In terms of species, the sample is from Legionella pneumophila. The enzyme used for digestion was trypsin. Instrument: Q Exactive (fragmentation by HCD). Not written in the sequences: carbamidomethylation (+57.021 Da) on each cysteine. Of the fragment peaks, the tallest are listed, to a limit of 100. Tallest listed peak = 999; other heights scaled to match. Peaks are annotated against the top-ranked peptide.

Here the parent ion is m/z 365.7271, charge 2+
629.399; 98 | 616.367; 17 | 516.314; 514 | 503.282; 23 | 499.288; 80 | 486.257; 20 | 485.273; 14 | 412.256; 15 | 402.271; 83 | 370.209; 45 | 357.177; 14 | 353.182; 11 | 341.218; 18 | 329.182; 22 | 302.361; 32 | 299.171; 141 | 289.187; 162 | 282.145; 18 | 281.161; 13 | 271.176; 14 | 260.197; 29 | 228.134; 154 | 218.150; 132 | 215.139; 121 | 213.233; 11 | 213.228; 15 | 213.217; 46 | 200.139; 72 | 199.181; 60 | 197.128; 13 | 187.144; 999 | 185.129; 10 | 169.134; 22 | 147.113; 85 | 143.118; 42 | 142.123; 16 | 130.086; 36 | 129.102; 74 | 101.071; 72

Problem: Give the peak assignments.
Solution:
187.144 → a2+
516.314 → y5+
289.187 → y3+
228.134 → LN internal
299.171 → NLA internal
218.150 → y2+
215.139 → b2+
629.399 → y6+
147.113 → y1+
402.271 → y4+
499.288 → y5-NH3+
129.102 → y1-H2O+
200.139 → y2-H2O+
370.209 → NLAA internal
130.086 → y1-NH3+
329.182 → b3+
341.218 → LNL internal
412.256 → LNLA internal
271.176 → y3-H2O+
197.128 → b2-H2O+
185.129 → LA internal

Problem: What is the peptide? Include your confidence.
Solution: TLNLAAK
ID confidence: firm, 99%

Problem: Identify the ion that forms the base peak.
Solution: m/z 187.144: a2+, the first 2 residues (TL), charge 1+, minus CO.